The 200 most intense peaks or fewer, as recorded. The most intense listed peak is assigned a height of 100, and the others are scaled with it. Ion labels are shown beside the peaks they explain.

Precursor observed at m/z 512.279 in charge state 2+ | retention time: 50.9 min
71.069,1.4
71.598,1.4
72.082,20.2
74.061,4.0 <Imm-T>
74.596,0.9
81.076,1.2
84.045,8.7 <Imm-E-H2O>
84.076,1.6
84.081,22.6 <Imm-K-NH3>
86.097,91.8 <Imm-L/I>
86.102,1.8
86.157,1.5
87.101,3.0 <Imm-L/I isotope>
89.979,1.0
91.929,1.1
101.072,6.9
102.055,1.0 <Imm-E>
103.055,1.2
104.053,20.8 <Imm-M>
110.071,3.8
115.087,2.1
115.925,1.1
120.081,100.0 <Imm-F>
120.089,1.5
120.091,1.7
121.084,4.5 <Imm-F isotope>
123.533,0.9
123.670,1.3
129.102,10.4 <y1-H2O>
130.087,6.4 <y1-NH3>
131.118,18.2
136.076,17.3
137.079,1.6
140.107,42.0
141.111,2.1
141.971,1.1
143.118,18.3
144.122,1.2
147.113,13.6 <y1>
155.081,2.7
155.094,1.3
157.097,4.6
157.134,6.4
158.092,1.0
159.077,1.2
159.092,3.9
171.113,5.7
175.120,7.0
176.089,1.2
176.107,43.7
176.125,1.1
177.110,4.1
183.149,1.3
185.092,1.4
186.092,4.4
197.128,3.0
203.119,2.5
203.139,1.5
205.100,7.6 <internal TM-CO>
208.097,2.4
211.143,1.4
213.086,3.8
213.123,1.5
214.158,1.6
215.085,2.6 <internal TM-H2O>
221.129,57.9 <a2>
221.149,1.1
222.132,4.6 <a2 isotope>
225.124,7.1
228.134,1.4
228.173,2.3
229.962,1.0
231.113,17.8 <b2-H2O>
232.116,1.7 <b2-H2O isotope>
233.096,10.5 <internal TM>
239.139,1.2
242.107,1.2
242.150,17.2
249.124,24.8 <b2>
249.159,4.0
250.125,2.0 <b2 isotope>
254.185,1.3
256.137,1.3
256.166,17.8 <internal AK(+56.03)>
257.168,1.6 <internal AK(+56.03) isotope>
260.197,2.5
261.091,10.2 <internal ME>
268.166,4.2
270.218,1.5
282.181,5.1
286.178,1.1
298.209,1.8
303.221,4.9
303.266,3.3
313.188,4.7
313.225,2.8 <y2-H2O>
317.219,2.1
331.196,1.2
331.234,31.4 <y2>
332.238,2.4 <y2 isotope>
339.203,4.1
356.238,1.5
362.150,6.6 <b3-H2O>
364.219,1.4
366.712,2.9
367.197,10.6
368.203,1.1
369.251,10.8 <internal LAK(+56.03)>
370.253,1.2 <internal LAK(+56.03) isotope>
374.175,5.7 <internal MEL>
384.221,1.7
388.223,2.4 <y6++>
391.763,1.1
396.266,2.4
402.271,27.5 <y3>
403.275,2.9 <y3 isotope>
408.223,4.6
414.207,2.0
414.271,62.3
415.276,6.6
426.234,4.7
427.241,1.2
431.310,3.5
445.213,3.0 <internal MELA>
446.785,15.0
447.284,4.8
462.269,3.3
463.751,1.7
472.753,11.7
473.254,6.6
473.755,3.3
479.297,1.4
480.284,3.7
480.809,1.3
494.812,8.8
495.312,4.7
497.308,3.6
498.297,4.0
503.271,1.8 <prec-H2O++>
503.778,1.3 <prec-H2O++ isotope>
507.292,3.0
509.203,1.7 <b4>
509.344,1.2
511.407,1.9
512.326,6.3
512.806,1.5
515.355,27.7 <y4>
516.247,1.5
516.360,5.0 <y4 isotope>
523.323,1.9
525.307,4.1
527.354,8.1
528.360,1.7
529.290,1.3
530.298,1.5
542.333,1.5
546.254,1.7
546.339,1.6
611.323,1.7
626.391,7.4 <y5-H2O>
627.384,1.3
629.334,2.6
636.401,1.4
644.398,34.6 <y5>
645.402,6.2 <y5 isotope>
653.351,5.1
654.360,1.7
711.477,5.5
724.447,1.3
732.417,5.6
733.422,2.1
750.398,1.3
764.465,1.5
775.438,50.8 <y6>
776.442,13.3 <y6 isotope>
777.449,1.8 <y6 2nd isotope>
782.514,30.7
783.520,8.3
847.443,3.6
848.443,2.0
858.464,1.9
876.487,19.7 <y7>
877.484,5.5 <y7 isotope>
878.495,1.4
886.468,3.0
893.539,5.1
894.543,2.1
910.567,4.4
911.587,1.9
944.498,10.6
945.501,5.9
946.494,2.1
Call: FTMELAK(+56.03)K
ID confidence: 0.90
Monoisotopic mass: 1022.5471 Da
Intensity explained: 52%
Cleavages seen: 7 of 7
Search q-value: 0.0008
Measured neutral mass: 1022.543 Da
Order taken from the database: none

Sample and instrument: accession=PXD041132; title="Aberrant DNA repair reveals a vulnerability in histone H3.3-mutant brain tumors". Sample from Homo sapiens. Sample conditions: strain: U2OS; material: cells (histone gel bands from total extract). Digestion was done with trypsin. The mass spectrometer used was Q Exactive HF, with HCD as the fragmentation method.